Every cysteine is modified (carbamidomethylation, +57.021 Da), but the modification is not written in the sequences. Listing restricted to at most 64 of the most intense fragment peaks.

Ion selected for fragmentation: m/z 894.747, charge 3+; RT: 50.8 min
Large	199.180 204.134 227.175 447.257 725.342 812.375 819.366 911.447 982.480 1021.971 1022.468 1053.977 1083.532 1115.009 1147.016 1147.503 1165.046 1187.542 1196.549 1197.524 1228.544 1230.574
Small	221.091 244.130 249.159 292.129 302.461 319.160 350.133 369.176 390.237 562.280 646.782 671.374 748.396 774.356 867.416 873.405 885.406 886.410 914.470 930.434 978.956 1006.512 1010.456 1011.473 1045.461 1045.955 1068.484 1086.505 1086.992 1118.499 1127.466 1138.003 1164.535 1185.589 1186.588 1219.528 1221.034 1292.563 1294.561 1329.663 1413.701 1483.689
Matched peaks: {"y2 +GK": 204.134, "y3 +D": 319.160, "y5 +DK": 562.280, "y6 +Y": 725.342, "y7 +S": 812.375, "y8 +V": 911.447, "y9 +A": 982.480, "y10 +T": 1083.532, "y12 +VF": 1329.663, "y18²⁺": 1010.456, "y19²⁺ +S": 1053.977, "y21²⁺ +GE": 1147.016, "y22²⁺ +Y": 1228.544, "b2 +LL": 227.175, "b3 +Y": 390.237, "b4 +G": 447.257, "b16²⁺": 886.410, "b20²⁺": 1118.499, "y19-CH4SO²⁺": 1021.971, "y19-NH3²⁺": 1045.461, "y21-CH4SO²⁺": 1115.009, "y21-H2O²⁺": 1138.003, "y22-H2O²⁺": 1219.528, "a2": 199.180, "int. YG": 221.091, "int. DK": 244.130, "int. YGE": 350.133, "y19-CH4SO²⁺ M+1": 1022.468}
Peptide: LLYGESSM[Oxidation]THAM[Oxidation]VFTAVSYDKDGK (probable, 90%)
Modifications: oxidation on M8 and oxidation on M12 | Elemental formula: C117H180N28O40S2 | Theoretical neutral mass: 2681.2353 Da | Protein: Bleomycin hydrolase (100117484, A0A7M7H9Q7) | Protein positions: 367-390

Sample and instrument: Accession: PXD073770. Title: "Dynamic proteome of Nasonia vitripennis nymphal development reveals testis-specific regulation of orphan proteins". The sample was obtained from Nasonia vitripennis. Protein digestion was performed with trypsin. Run on Q Exactive HF.